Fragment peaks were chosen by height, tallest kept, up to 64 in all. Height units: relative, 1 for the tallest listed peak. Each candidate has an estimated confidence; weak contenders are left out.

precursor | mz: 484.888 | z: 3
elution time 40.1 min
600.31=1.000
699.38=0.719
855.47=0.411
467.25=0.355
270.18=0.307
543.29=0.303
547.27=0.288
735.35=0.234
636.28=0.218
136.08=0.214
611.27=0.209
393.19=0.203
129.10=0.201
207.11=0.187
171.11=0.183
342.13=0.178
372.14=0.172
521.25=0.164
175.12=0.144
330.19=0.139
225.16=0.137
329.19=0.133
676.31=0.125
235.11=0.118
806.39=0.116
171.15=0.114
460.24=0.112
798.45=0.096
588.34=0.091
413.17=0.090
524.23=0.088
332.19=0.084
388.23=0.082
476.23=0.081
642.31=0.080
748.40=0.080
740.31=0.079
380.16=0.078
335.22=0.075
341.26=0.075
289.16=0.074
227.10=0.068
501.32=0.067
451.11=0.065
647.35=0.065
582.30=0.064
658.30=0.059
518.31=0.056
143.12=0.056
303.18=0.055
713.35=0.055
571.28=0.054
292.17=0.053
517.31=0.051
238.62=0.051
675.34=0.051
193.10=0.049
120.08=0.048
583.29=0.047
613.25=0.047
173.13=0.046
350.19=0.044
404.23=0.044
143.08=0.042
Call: TKPEDAAESMAM(ox)R
Confidence in the match: 0.85
Competing matches: anything else - 0.15
Intensity explained: 17%
Cleavages seen: 8 of 12
Species: Mycobacterium tuberculosis
Observed mass: 1451.642 Da
Order not fixed by the main ion series: K2-D5, A11-M12
Explained peaks: y1 175.12; y3-CH4SO 329.19; y3 393.19; y4-CH4SO 460.24; y4 524.23; y5-CH4SO 547.27; b5 571.28; y5 611.27; b6 642.31; y12++ 676.31; b7 713.35; y6 740.31
Likely interfering peptide: IGVVGPNGAGK/2 at m/z 484.78, with b2 171.11; b3 270.18; y4 332.19; y6 543.29; y7 600.31; y8 699.38; y9 798.45; y10 855.47

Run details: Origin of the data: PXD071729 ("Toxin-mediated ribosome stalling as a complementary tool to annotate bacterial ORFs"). Taxonomy: Mycobacterium tuberculosis H37Rv. Peptides were produced with trypsin as the protease. Mass spectrometer: Orbitrap Eclipse.